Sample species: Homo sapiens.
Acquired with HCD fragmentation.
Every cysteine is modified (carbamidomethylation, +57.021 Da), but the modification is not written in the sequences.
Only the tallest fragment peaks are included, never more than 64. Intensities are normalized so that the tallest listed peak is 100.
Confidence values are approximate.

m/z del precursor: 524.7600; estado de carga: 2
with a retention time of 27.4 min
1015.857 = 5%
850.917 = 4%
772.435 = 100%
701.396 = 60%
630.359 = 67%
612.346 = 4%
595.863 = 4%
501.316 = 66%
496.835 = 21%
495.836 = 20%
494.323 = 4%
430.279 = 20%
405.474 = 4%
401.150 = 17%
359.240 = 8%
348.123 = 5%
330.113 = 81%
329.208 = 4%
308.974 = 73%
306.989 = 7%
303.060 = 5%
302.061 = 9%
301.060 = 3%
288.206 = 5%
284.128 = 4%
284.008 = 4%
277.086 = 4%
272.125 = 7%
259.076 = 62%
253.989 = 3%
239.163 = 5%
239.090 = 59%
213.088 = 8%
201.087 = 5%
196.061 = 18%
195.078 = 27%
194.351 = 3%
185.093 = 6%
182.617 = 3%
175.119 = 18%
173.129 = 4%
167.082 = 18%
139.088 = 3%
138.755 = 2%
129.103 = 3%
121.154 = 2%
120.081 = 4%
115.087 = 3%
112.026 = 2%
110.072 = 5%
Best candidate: EM[+15.9949]AAEAAALR
Reliability: near certain, 99%
Calculated mass: 1047.5019 Da; Precursor error: +3.4 ppm; Explained intensity: 62%; Organism: Homo sapiens; Observed mass: 1047.505 Da
Identified fragments:
y1	175.12
int(AE)	201.09
b2-CH4SO	213.09
b2-H2O	259.08
int(AAE)	272.13
b2	277.09
b3-CH4SO	284.13
y2	288.21
b3-H2O	330.11
b3	348.12
y3	359.24
b4-H2O	401.15
y4	430.28
y5	501.32
y6-H2O	612.35
y6	630.36
y7	701.40
y8	772.44